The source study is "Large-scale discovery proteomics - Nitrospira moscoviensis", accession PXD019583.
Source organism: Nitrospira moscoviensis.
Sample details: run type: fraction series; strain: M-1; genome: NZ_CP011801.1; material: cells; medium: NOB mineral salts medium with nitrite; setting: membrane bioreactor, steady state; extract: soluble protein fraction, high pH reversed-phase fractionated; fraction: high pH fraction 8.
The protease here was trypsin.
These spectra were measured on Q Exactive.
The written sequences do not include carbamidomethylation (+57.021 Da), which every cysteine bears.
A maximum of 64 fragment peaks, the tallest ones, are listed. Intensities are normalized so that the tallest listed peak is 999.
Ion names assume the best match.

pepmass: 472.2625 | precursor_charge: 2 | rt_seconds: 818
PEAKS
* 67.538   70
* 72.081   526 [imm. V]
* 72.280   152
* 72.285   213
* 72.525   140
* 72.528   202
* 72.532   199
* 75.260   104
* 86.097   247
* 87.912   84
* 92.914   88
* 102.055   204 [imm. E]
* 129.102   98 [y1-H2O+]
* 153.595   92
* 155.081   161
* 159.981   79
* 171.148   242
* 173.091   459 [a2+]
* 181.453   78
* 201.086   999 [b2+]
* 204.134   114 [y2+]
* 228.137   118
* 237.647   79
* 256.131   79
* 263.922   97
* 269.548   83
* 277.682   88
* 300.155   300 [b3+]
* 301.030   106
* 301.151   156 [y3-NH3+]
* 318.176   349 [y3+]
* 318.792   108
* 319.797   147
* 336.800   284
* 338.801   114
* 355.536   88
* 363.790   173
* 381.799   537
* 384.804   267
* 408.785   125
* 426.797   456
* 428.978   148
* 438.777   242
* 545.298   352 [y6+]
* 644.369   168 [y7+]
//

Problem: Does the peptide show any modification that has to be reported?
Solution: No modifications to list.

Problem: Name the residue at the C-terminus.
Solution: K = lysine.

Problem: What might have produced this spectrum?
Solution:
* AEVVGAVNGK (very high)

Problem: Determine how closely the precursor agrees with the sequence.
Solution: From the calculated m/z, 472.2640, an error of -3.2 ppm follows.

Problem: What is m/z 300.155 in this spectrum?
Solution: Peak at m/z 300.155, assigned b3+: the first 3 residues (AEV), charge 1+.

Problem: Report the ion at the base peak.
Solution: You are looking at b2+ at m/z 201.086, which corresponds to the first 2 residues (AE), charge 1+.

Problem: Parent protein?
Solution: Ribosome hibernation promoting factor (NITMOv2_1239, A0A0K2GAN6), residues 50 to 59.